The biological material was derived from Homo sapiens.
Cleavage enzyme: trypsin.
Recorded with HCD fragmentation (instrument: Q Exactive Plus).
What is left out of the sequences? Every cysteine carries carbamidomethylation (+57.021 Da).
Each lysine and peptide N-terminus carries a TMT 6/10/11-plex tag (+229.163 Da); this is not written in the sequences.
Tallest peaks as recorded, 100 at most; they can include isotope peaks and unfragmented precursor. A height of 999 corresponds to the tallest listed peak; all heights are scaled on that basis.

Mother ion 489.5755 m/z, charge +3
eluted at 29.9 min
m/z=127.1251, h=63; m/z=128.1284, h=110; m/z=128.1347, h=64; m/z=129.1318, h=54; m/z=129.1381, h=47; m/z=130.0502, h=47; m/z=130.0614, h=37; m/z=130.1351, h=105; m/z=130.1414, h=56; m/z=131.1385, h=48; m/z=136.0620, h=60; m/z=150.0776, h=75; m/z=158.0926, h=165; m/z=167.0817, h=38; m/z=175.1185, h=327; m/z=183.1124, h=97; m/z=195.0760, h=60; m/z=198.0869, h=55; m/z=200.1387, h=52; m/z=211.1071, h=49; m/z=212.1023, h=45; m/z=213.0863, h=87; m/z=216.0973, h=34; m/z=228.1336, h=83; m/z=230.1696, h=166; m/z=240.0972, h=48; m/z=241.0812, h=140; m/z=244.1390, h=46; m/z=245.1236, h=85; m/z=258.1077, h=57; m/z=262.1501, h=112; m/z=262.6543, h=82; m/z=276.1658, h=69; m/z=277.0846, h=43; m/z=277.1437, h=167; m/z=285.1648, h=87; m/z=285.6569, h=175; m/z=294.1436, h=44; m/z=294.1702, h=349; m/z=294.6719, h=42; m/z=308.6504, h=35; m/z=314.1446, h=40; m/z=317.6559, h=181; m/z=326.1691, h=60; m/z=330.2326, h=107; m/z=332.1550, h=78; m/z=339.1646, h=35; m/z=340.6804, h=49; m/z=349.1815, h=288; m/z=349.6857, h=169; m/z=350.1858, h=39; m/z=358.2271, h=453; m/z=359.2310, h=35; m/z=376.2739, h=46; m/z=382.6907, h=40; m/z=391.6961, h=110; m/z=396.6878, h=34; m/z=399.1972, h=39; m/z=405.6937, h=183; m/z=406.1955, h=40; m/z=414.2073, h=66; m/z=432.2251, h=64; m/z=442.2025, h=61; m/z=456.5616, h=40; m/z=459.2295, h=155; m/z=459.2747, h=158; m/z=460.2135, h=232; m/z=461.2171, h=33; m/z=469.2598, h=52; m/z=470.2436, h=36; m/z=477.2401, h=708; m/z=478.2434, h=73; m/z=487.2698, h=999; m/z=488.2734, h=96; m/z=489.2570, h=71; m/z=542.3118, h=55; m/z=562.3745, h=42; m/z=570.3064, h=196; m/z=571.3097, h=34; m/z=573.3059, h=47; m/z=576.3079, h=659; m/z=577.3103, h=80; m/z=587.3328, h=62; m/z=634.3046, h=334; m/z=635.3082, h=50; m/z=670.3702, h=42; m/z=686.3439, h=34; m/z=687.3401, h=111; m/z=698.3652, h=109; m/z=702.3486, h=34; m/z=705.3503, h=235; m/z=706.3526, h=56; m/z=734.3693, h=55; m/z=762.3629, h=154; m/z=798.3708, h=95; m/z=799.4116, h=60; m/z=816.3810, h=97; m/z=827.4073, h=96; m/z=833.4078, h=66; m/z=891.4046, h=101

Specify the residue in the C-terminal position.
Arginine [R].

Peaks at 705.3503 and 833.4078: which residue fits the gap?
The spacing of 128.0575 matches glutamine (Q), whose residue mass is 128.0586.

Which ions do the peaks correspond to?
- 175.1185: y1 +R
- 262.1501: y2 +S
- 349.1815: y3 +S
- 477.2401: y4 +Q
- 576.3079: y5 +V
- 705.3503: y6 +E
- 833.4078: y7 +Q
- 358.2271: b1 +Q
- 487.2698: b2 +E
- 634.3046: b3 +M[Oxidation]
- 762.3629: b4 +Q
- 891.4046: b5 +E
- 158.0926: y1-17
- 244.1390: y2-18
- 245.1236: y2-17
- 332.1550: y3-17
- 459.2295: y4-18
- 460.2135: y4-17
- 687.3401: y6-18
- 816.3810: y7-17
- 469.2598: b2-18
- 470.2436: b2-17
- 570.3064: b3-64
- 698.3652: b4-64
- 827.4073: b5-64
- 330.2326: a1
- 459.2747: a2
- 734.3693: a4
- 198.0869: internal-QS-18
- 200.1387: internal-VQ-28
- 216.0973: internal-QS
- 228.1336: internal-VQ
- 240.0972: internal-QE-18
- 258.1077: internal-QE
- 277.0846: internal-EM[Oxidation]
- 230.1696: tag ion
- 127.1251: reporter
- 128.1284: reporter
- 128.1347: reporter
- 129.1318: reporter
- 129.1381: reporter
- 130.1351: reporter
- 130.1414: reporter
- 131.1385: reporter
- 350.1858: y3 M+1
- 359.2310: b1 M+1
- 461.2171: y4-17 M+1
- 478.2434: y4 M+1
- 488.2734: b2 M+1
- 571.3097: b3-64 M+1
- 577.3103: y5 M+1
- 635.3082: b3 M+1
- 706.3526: y6 M+1

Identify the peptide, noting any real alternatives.
QEM[Oxidation]QEVQSSR (confidence 99%)